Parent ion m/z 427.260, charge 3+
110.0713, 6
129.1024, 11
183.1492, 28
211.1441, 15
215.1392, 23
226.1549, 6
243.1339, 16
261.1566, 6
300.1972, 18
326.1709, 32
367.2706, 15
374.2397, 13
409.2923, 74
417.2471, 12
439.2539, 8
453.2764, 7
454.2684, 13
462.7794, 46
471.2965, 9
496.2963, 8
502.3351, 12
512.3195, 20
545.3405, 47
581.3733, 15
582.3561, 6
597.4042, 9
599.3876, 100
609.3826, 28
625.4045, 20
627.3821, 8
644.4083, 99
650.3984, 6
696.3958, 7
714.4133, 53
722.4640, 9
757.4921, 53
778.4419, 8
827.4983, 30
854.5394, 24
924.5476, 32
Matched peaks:
y2 +NK 261.16
y3 +L 374.24
y4 +K 502.34
y5 +P 599.39
y5^2 300.20
y6 +D 714.41
y7 +I 827.50
y8 +P 924.55
y8^2 462.78
b2 +IE 243.13
b7 778.44
y1-18 129.10
y5-17 582.36
y8-17^2 454.27
a2 215.14
internal LP-28 183.15
internal LP 211.14
internal PK 226.15
internal PID 326.17
internal LPID 439.25
Likeliest peptide: IELPIDPKLNK - very high
Calculated mass: 1278.7547 Da; Explained intensity: 50%; Bonds covered: 8 of 10; Protein match: Heterogeneous nuclear ribonucleoprotein A/B (Hnrnpab, Q99020); Measured neutral mass: 1278.758 Da; Peptide ends: one end was not made by the enzyme; Order not fixed by the main ion series: I1-E2, N10-K11

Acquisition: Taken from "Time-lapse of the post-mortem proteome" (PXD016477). The sample originates from Mus musculus. This study follows the proteome of the mouse mandible (dentary) through post-mortem time to see which cellular pathways persist or change after death. Dentaries from adult male mice kept at 21 °C after death were collected at 1, 3, 6, 24, 96, 168 and 720 h post-mortem, with three or four dentaries per time point, and compared by label-free spectral counting. The sample: strain: CBB6F1; material: mandible (dentary); genotype: wild type; treatment: post-mortem at 21 °C; time: 24 h post-mortem. Digested with trypsin. The data come from Q Exactive.